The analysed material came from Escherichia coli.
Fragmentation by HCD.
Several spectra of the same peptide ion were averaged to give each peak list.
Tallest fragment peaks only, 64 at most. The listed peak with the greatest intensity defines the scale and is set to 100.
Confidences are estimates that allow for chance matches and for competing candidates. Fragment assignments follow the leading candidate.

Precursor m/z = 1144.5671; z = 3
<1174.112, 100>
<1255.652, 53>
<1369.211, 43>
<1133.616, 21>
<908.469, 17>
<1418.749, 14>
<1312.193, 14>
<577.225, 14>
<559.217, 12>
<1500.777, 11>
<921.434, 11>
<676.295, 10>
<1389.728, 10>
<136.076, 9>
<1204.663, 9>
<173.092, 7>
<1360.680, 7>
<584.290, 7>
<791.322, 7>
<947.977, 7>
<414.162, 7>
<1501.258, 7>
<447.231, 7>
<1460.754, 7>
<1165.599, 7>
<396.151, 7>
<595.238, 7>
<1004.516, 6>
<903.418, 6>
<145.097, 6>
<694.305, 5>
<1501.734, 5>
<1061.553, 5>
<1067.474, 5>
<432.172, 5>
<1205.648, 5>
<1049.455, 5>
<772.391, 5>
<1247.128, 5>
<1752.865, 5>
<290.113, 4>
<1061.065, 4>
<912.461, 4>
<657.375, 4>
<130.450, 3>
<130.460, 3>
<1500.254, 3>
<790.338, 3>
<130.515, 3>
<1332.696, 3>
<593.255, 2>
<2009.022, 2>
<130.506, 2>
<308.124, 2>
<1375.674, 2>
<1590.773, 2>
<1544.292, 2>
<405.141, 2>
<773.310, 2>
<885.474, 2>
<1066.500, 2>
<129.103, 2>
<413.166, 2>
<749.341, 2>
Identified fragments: 447.231 [y4]; 584.290 [y5]; 908.469 [y8]; 1133.616 [y10]; 1204.663 [y11]; 1332.696 [y12]; 1389.728 [y13]; 1460.754 [y14]; 1752.865 [y16]; 912.461 [y17(2+)]; 947.977 [y18(2+)]; 1004.516 [y19(2+)]; 1061.065 [y20(2+)]; 1174.112 [y22(2+)]; 1255.652 [y23(2+)]; 1312.193 [y24(2+)]; 1500.777 [y27(2+)]; 1544.292 [y28(2+)]; 173.092 [b2]; 432.172 [b5]; 595.238 [b6]; 694.305 [b7]; 1165.599 [y22-NH3(2+)]; 1247.128 [y23-NH3(2+)]; 1360.680 [y25-H2O(2+)]; 414.162 [b5-H2O]; 577.225 [b6-H2O]; 676.295 [b7-H2O]; 791.322 [b8-H2O]; 1067.474 [b10-H2O]; 1590.773 [b15-H2O]; 145.097 [a2]; 290.113 [int. GSY-H2O]; 308.124 [int. GSY]; 136.076 [imm Y]; 1061.553 [y20(2+) M+1]; 1205.648 [y11 M+1]; 1501.258 [y27(2+) M+1]
Likeliest peptide: TADGSYVN[+0.9840]LYPELLAAYEAGQAPKPNIHGNTR (prob. 0.99)
Mods: deamidation on N8; Chemical formula: C152H231N41O50; Matched intensity: 73%; Bond coverage: 21 of 31; Protein: Alpha-galactosidase (melA, P06720); Residues the ladder does not order: T1-A2, D3-G4, P11-E12, Y17-E18, P23-K24, P25-I27, G29-R32